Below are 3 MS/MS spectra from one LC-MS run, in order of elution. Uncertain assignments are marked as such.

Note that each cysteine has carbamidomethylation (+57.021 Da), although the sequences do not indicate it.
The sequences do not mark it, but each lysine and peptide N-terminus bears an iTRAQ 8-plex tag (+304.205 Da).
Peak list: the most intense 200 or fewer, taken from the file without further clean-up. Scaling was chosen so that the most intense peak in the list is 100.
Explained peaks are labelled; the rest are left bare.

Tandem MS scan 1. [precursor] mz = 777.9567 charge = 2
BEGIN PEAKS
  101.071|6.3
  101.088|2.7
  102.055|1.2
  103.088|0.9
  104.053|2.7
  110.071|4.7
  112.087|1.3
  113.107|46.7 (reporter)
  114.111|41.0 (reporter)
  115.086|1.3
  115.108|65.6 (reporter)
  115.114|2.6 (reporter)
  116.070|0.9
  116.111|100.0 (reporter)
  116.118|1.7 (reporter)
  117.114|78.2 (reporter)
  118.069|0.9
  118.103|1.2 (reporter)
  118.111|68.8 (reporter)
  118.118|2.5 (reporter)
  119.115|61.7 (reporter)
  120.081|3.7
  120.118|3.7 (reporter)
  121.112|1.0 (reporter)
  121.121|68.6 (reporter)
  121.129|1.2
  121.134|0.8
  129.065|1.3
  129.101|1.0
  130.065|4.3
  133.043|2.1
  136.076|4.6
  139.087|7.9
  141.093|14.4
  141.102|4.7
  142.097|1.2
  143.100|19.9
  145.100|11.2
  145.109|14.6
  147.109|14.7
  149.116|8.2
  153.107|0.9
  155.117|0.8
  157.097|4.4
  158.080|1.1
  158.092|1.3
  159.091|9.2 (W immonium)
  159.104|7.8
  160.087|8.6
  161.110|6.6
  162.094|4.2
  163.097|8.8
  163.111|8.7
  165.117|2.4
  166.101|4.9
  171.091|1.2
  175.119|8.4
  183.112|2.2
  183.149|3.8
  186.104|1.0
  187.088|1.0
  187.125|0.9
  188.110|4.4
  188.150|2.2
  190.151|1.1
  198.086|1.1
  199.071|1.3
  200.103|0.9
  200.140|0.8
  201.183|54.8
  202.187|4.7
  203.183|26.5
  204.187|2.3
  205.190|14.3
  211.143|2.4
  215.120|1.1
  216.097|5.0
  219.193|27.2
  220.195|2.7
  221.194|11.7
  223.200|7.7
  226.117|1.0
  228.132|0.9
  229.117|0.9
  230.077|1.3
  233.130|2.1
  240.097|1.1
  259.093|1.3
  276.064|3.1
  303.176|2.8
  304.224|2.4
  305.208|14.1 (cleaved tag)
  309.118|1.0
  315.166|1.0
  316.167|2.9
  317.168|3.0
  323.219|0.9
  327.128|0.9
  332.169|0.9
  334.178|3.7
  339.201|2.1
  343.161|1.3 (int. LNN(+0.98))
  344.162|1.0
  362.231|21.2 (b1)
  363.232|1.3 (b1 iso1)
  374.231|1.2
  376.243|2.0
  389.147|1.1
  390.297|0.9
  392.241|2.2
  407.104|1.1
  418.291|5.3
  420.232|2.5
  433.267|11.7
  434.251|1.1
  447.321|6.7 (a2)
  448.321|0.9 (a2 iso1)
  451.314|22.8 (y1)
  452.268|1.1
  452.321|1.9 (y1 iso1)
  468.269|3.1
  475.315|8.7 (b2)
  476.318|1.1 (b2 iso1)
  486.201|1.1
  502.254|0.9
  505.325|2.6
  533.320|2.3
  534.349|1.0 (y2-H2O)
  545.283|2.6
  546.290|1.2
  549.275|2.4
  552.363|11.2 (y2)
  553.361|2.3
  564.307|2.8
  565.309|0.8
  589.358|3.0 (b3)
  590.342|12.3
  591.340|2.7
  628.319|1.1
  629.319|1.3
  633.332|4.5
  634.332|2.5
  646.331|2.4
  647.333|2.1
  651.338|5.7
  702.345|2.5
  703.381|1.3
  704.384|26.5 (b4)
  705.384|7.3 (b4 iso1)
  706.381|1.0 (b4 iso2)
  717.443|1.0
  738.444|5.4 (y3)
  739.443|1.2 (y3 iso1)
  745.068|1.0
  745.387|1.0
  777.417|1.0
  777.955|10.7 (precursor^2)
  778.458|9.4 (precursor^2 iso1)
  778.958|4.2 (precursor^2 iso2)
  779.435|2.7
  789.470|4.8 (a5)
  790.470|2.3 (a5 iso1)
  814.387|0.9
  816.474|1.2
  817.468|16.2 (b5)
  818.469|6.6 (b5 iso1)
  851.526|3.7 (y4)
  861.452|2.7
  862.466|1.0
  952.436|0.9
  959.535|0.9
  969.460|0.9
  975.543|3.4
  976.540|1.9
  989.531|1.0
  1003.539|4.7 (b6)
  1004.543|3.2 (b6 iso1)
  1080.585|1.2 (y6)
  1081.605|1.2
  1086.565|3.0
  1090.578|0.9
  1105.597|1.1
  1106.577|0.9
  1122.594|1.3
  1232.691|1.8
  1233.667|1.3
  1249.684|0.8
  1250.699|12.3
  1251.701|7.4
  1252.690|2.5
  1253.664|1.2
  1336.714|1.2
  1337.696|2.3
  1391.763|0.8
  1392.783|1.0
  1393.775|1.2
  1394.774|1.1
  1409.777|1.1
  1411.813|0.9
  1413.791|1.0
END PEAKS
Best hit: GLNN(+0.98)LWTK
ID confidence: low
Other contenders: GLN(+0.98)NLWTK (low)
Precursor neutral mass: 1553.899 Da

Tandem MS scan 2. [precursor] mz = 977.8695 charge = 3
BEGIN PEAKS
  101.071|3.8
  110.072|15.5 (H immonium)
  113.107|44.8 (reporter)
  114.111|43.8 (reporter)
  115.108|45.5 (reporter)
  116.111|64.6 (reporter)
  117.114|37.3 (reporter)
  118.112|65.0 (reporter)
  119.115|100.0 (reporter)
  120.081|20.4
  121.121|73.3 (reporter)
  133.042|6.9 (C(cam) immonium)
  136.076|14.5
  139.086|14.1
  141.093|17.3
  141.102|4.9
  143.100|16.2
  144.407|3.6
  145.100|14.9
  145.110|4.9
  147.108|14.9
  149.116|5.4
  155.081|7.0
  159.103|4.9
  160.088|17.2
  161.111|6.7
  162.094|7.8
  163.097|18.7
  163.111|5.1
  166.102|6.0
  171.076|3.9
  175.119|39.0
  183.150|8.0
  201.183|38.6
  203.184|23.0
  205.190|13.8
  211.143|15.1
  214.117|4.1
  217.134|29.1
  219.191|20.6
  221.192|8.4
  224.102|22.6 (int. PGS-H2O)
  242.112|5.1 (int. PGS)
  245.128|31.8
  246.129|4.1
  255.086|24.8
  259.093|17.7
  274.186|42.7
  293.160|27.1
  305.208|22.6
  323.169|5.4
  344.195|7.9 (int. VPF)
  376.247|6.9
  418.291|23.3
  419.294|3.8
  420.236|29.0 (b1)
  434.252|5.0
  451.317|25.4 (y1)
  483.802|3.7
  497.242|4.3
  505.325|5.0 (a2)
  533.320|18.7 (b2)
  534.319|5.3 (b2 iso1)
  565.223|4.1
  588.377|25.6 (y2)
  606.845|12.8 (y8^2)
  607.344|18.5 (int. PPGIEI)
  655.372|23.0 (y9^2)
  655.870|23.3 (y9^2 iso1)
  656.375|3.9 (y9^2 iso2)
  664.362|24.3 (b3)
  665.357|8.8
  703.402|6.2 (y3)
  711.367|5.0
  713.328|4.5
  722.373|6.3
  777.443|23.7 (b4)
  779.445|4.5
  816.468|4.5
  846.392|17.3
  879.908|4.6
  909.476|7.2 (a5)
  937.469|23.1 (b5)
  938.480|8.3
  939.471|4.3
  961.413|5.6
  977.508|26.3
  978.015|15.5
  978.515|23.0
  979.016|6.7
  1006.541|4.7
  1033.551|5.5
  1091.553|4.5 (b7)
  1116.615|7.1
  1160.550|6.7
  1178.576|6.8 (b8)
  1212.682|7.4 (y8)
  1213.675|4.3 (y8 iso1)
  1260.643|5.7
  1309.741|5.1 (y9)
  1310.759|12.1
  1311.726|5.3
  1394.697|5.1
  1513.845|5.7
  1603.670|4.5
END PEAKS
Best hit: DIMLCPGSVPFVPPGIEIDHK at M+2
ID confidence: very high
Mods: only the fixed ones | Monoisotopic mass: 2928.5703 Da | Precursor neutral mass: 2930.587 Da (M+2 peak) | Order taken from the database: P6-G7, V9-V12, P14-I18

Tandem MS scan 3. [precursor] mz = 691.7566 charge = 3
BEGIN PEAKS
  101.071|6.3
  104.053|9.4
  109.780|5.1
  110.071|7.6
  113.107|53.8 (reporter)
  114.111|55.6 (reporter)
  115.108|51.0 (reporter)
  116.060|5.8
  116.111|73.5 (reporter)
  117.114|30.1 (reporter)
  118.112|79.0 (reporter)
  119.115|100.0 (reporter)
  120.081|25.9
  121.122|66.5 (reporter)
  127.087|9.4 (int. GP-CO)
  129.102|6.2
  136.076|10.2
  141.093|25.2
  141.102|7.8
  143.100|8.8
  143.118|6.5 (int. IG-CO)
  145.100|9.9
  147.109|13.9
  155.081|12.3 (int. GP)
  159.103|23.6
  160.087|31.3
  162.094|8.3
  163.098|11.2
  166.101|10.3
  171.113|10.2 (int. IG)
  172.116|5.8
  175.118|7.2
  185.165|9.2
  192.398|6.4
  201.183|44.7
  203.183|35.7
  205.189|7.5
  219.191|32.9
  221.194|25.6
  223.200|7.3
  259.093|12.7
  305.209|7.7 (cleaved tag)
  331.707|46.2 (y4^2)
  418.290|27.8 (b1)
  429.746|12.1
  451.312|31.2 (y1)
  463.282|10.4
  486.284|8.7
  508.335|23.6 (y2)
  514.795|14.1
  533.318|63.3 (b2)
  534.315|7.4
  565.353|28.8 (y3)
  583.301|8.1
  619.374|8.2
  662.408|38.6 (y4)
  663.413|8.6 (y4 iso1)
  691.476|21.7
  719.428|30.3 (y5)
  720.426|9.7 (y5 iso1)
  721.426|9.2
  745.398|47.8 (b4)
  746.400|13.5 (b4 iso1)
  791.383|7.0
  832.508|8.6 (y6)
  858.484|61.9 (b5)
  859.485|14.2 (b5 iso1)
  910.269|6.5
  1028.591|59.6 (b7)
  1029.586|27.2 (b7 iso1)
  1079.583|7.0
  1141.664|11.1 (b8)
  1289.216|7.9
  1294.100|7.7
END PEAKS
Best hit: IDPDLIGLVIGPGGK at M+1
ID confidence: very high
Mods: only the fixed ones | Monoisotopic mass: 2071.2503 Da | Precursor neutral mass: 2072.248 Da (M+1 peak) | Order taken from the database: P3-D4, I6-G7

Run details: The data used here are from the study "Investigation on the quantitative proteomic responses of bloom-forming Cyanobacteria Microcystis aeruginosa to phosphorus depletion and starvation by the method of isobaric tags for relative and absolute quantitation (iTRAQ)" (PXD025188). Organism: Microcystis aeruginosa. Enzymatic digestion was performed using trypsin. Acquisition details: instrument Q Exactive HF, fragmentation HCD.